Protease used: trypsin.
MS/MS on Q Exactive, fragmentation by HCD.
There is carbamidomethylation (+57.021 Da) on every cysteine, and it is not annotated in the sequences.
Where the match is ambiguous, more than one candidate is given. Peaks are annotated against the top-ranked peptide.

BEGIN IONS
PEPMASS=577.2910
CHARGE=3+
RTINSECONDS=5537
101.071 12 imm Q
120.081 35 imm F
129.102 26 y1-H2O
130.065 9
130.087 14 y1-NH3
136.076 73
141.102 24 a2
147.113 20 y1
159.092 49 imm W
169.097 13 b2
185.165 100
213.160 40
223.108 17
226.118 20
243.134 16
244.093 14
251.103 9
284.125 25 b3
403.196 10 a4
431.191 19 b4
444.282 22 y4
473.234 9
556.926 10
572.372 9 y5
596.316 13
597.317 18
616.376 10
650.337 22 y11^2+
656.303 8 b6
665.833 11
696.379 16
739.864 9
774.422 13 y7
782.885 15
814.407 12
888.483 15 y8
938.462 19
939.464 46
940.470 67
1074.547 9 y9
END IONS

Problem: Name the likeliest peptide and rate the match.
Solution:
#1 PADFPQWNSDKPSLK (firm)